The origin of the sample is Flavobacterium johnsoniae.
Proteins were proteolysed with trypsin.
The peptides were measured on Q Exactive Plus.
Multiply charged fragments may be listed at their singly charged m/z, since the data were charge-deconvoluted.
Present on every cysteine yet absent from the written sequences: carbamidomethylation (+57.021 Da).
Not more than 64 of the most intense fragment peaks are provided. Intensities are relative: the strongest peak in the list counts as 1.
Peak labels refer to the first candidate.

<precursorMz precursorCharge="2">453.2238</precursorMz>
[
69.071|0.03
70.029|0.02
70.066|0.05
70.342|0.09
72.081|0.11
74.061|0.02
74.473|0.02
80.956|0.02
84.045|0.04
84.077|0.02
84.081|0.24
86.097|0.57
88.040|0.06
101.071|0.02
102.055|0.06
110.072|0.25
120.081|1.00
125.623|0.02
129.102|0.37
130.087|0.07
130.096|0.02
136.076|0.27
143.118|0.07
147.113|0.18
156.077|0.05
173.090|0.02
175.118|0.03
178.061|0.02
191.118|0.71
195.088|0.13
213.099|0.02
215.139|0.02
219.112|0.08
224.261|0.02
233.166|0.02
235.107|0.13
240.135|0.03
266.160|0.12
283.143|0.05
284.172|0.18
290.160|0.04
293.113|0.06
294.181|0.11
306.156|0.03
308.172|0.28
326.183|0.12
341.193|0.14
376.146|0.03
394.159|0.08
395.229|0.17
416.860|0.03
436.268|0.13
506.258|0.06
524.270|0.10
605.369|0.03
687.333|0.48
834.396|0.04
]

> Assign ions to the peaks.
147.113 (y1 +K); 294.181 (y2 +F); 395.229 (y3 +T); 524.270 (y4 +E); 687.333 (y5 +Y); 834.396 (y6 +F); 219.112 (b2 +AF); 129.102 (y1-H2O); 130.087 (y1-NH3); 506.258 (y4-H2O); 191.118 (a2); 293.113 (internal YE); 394.159 (internal YET); 74.061 (imm(T)); 84.045 (imm(E-H2O)); 84.081 (imm(K-NH3)); 102.055 (imm(E)); 120.081 (imm(F)); 136.076 (imm(Y))

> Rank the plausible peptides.
AFYETFK 99%

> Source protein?
Aspartyl protease (Fjoh_4024, A5FCP0), residues 324 to 330.

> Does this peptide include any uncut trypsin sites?
There are none.

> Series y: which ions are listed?
y1, y2, y3, y4, y5 and y6.